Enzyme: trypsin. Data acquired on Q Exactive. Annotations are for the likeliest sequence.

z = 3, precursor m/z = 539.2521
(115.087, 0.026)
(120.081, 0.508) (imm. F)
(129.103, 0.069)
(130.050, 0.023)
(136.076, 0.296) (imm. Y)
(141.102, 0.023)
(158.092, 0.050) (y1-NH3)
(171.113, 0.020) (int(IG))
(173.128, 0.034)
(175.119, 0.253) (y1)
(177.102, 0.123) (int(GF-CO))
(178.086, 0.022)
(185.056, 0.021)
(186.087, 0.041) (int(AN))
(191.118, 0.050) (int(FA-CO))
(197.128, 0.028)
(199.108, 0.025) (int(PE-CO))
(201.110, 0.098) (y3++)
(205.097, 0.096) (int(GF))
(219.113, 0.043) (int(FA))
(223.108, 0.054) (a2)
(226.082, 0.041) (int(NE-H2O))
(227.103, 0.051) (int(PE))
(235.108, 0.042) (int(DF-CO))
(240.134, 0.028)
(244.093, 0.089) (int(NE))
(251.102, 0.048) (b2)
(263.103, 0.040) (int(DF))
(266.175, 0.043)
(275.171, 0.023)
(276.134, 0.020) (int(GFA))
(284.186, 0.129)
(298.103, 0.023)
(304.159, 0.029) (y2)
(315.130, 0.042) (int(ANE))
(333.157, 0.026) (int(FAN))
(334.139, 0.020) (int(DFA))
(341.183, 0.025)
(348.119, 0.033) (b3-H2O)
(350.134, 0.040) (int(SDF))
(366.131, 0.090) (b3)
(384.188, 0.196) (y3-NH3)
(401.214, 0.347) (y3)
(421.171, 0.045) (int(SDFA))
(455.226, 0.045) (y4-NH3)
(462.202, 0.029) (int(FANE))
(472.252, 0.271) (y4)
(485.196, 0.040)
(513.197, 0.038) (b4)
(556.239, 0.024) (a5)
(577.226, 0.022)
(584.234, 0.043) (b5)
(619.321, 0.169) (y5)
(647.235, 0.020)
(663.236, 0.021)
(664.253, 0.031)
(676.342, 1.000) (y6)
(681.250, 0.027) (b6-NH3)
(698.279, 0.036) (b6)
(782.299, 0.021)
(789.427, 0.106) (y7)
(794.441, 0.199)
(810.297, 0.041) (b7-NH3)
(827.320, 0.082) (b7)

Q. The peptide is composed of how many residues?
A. Length: 14 residues.

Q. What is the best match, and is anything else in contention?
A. YSDFANEIGFAPER
Estimated confidence: 99%
Also possible: none found

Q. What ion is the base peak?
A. The ion y6 accounts for m/z 676.342: the last 6 residues (GFAPER), charge 1+.

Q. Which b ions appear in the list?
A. b2, b3, b4, b5, b6 and b7.